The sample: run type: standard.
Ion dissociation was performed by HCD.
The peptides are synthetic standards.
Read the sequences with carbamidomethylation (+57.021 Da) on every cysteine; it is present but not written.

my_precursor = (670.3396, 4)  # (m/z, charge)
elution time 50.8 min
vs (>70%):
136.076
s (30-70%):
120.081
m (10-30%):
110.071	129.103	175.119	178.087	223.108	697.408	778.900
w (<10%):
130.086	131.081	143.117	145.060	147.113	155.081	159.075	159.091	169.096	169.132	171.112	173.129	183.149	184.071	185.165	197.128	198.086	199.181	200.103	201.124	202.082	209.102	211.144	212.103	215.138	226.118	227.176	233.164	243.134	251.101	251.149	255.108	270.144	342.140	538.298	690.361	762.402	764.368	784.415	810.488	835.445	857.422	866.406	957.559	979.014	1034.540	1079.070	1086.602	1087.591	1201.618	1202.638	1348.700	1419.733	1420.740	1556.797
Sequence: YSGGSAAQSTVLHAFDEFLGIRHSK
Confidence in the match: high
PTMs: none | Formula: C119H180N34O37 | Calculated mass: 2677.3249 Da | Mass error: +1.7 ppm | Matched intensity: 69% | Cleavages seen: 12 of 24 | Stretches of unproven order: Y1-S2, G3-Q8, S9-V11, G20-S24
Labelled peaks: 147.113 y1, 697.408 y6, 810.488 y7, 957.559 y8, 1086.602 y9, 1201.618 y10, 1348.700 y11, 1419.733 y12, 1556.797 y13, 778.900 y13²⁺, 835.445 y14²⁺, 979.014 y17²⁺, 251.101 b2, 129.103 y1-H2O, 130.086 y1-NH3, 1034.540 y18-NH3²⁺, 223.108 a2, 131.081 internal SA-CO, 143.117 internal LG-CO, 145.060 internal SG, 159.075 internal SA, 171.112 internal LG, 173.129 internal TV-CO, 184.071 internal SGG-H2O, 200.103 internal AQ, 201.124 internal TV, 202.082 internal SGG, 209.102 internal HA, 251.149 internal LH, 110.071 imm. H, 120.081 imm. F, 136.076 imm. Y, 1420.740 y12 M+1